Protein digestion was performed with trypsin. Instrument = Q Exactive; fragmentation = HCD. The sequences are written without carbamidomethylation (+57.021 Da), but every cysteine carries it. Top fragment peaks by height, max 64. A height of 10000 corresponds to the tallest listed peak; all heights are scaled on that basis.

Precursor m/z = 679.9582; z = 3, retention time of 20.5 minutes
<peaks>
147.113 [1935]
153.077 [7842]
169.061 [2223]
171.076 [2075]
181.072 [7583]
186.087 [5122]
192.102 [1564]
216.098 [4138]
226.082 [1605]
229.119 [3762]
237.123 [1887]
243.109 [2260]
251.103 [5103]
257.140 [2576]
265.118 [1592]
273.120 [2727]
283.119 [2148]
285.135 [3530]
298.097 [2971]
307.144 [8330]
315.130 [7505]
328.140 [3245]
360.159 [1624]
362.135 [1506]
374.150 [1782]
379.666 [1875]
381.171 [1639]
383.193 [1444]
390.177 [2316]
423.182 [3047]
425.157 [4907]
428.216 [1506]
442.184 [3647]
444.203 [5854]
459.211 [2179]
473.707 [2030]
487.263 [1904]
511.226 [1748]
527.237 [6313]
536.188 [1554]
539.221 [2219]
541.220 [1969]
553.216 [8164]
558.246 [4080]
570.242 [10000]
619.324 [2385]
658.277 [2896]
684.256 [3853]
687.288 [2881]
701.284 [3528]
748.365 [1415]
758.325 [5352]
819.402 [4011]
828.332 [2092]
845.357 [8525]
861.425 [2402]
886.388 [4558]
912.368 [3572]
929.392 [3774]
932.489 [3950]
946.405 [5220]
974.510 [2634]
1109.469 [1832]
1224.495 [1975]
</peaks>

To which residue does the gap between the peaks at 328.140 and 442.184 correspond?
Here the gap is 114.044, a match for asparagine (N) with its residue mass of 114.043.

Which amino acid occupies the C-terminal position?
Lysine, K.

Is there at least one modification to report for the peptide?
Modified: yes (carbamylation on the N-terminus).

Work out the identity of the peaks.
mz,ion
147.113,y1 +K
307.144,y2 +C
444.203,y3 +H
558.246,y4 +N
687.288,y5 +E
758.325,y6 +A
379.666,y6^2+
845.357,y7 +S
423.182,y7^2+
946.405,y8 +T
473.707,y8^2+
1109.469,y9 +Y
1224.495,y10 +D
181.072,b1 +[Carbamyl]-H
328.140,b2 +F
442.184,b3 +N
570.242,b4 +Q
701.284,b5 +M
929.392,b7 +LD
541.220,y4-NH3
828.332,y7-NH3
425.157,b3-NH3
553.216,b4-NH3
684.256,b5-NH3
912.368,b7-NH3
153.077,a1
229.119,int(LD)
237.123,int(YT-CO)
243.109,int(NQ)
265.118,int(YT)
298.097,int(HC)
315.130,int(AEN)
360.159,int(MLD)
374.150,int(NQM)
390.177,int(FNQ)

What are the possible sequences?
[Carbamyl]-HFNQMLDYTSAENHCK
Match confidence: strong
Competing matches: none close

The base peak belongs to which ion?
The ion b4 gives the peak at m/z 570.242; it corresponds to the first 4 residues (HFNQ), charge 1+.

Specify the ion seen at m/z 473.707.
m/z 473.707 = y8^2+; the last 8 residues (TSAENHCK), charge 2+.

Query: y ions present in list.
y1, y2, y3, y4, y5, y6, y7, y8, y9 and y10.